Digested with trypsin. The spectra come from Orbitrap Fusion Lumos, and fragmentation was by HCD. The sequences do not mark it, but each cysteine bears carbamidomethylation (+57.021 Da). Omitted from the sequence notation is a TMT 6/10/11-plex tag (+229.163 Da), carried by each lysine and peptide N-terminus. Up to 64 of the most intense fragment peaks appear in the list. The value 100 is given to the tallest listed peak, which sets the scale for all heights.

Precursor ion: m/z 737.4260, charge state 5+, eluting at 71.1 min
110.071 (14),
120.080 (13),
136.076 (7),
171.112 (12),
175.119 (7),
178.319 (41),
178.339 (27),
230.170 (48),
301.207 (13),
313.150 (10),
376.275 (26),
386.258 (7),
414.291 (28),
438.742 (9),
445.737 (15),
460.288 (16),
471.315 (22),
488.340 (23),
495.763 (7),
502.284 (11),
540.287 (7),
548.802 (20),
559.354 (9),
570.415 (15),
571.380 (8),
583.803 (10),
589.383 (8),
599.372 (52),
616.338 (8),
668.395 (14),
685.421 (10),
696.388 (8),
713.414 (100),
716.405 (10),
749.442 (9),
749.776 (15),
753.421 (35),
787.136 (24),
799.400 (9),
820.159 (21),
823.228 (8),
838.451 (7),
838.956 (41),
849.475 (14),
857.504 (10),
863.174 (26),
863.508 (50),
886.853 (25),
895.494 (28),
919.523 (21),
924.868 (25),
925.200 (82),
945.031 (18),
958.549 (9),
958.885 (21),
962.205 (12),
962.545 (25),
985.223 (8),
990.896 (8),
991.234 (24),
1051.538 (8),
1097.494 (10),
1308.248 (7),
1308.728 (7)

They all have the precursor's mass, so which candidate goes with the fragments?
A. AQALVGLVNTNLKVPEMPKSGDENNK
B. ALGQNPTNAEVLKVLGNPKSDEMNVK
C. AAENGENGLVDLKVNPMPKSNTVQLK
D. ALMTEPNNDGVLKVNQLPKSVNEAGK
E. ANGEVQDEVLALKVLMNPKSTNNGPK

B, that is, ALGQNPTNAEVLKVLGNPKSDEMNVK.

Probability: 0.99
Labelled peaks: 713.414 b5+, 599.372 b4+, 863.508 y17+++ iso1, 230.170 whole tag, 838.956 y11++, 753.421 y9++, 414.291 b2+, 895.494 y12++, 863.174 y17+++, 376.275 y1+, 924.868 y19+++, 886.853 y18+++, 991.234 y21+++ iso1, 787.136 y15+++, 471.315 b3+, 820.159 y16+++, 958.885 y20+++ iso1, 945.031 y13++, 570.415 internal VLK, 749.776 y14+++ iso1, 849.475 y5+, 301.207 b1+, 171.112 internal LG, 313.150 internal NPT, 685.421 a5+, 749.442 y14+++, 958.549 y20+++, 571.380 y3-H2O+, 1051.538 y7+, 696.388 b5-NH3+, 589.383 y3+, 990.896 y21+++